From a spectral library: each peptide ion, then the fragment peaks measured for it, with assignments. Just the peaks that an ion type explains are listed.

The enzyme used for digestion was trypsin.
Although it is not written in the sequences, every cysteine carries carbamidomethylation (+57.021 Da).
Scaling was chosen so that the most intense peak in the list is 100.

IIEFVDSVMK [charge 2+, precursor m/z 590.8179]
• (120.081,15%) <immonium F>
• (129.102,18%) <y1-H2O+>
• (130.086,7%) <y1-NH3+>
• (147.113,17%) <y1+>
• (199.180,100%) <a2+>
• (215.102,4%) <int(VD)>
• (215.139,8%) <int(IE-CO)>
• (227.175,27%) <b2+>
• (243.134,10%) <int(IE)>
• (249.123,5%) <int(EF-CO)>
• (277.118,8%) <int(EF)>
• (278.153,17%) <y2+>
• (284.124,10%) <int(VDS-H2O)>
• (302.134,10%) <int(VDS)>
• (356.217,4%) <b3+>
• (362.170,6%) <int(FVD)>
• (377.220,7%) <y3+>
• (390.201,4%) <int(IEF)>
• (449.204,4%) <int(FVDS)>
• (464.252,15%) <y4+>
• (579.281,19%) <y5+>
• (678.349,15%) <y6+>
• (825.417,27%) <y7+>
• (936.447,10%) <y8-H2O+>
• (954.457,50%) <y8+>
• (1067.541,11%) <y9+>
Assignment confidence: 0.99

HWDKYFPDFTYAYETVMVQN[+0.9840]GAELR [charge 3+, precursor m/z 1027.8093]
• (110.072,21%) <immonium H>
• (120.081,25%) <immonium F>
• (136.075,65%) <immonium Y>
• (175.119,29%) <y1+>
• (288.203,34%) <y2+>
• (324.145,23%) <b2+>
• (360.155,22%) <int(FPD)>
• (545.305,80%) <y5+>
• (660.334,61%) <y6+>
• (771.362,18%) <y7-NH3+>
• (786.350,23%) <b12++>
• (788.388,76%) <y7+>
• (877.400,32%) <b6+>
• (887.458,66%) <y8+>
• (932.403,14%) <b14++>
• (973.923,23%) <b15-H2O++>
• (1018.497,100%) <y9+>
• (1117.567,35%) <y10+>
• (1218.614,45%) <y11+>
• (1347.656,29%) <y12+>
• (1510.722,28%) <y13+>
Assignment confidence: 0.99

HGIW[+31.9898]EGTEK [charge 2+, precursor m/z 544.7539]
• (102.055,13%) <immonium E>
• (110.071,100%) <immonium H>
• (129.102,98%) <y1-H2O+>
• (130.086,32%) <y1-NH3+>
• (147.113,47%) <y1+>
• (167.092,10%) <a2+>
• (195.087,54%) <b2+>
• (258.144,27%) <y2-H2O+>
• (276.155,16%) <y2+>
• (290.161,19%) <b3-H2O+>
• (308.171,20%) <b3+>
• (359.191,10%) <y3-H2O+>
• (377.202,37%) <y3+>
• (416.212,8%) <y4-H2O+>
• (434.222,10%) <y4+>
• (535.745,10%) <precursor-H2O++>
• (563.265,11%) <y5+>
• (712.299,6%) <b6+>
• (764.307,7%) <y6-NH3+>
• (795.339,7%) <b7-H2O+>
• (951.440,22%) <y8+>
Assignment confidence: 0.90